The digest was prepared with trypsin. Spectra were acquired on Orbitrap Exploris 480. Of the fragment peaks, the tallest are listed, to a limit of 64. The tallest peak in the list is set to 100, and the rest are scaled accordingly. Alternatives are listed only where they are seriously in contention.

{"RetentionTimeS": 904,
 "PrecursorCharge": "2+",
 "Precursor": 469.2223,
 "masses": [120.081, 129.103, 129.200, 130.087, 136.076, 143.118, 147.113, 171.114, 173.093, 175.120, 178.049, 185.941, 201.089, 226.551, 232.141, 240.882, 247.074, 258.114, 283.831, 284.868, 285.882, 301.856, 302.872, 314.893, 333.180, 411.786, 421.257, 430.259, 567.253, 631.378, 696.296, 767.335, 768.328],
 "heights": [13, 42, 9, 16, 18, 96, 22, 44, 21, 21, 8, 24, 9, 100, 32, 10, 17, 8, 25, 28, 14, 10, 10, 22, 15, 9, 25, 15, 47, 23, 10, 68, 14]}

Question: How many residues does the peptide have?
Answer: A total of 9 residues.

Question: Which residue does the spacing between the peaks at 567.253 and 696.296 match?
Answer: The separation is 129.043, consistent with glutamate (E) at residue mass 129.043.

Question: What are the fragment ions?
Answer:
ion	m/z
y1+ +R	175.120
y2+ +G	232.141
y5+ +GYD	567.253
y6+ +E	696.296
y7+ +A	767.335
b2+ +AV	171.114
a2+	143.118
immonium Y	136.076

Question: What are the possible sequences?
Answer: AVAEGYDGR [almost certain]

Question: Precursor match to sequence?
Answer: Theory gives m/z 469.2223; the error is then -0.1 ppm.

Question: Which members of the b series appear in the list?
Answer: b2.

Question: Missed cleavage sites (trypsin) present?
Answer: Zero.